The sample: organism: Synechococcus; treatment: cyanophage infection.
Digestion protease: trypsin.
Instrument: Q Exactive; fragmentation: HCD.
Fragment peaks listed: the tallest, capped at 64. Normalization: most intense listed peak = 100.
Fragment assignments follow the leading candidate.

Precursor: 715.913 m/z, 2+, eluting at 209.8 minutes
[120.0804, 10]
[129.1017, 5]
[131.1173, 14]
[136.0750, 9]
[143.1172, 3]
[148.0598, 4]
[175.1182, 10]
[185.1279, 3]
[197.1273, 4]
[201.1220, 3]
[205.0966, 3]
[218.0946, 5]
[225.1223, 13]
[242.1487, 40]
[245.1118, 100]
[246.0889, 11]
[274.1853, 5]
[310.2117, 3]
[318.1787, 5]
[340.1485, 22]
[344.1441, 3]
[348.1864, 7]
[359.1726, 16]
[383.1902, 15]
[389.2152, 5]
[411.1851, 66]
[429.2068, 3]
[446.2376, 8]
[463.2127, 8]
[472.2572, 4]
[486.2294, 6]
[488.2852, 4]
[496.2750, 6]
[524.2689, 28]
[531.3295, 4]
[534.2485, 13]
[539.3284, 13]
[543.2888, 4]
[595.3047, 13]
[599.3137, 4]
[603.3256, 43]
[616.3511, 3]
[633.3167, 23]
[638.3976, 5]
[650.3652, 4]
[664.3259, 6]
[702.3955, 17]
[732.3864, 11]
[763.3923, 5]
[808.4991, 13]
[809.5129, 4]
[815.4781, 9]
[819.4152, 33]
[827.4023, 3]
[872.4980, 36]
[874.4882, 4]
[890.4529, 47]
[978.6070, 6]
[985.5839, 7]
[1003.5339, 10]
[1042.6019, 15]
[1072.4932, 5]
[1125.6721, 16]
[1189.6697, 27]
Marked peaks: y1 +R at 175.1182, y5 at 603.3256, y6 +V at 702.3955, y7 +L at 815.4781, y8 +G at 872.4980, y9 +L at 985.5839, y10 +G at 1042.6019, y11 +F at 1189.6697, b2 +(cam)-IA at 242.1487, b3 +F at 389.2152, b4 +G at 446.2376, y5-CH4SO at 539.3284, y6-CH4SO at 638.3976, y8-CH4SO at 808.4991, y10-CH4SO at 978.6070, y11-CH4SO at 1125.6721, a1 at 143.1172, internal LVP at 310.2117, internal FGL at 318.1787, Imm-F at 120.0804
ID: (cam)-IAFGLGLVPAM(ox)LR
How sure: 55%
Measured neutral mass: 1429.811 Da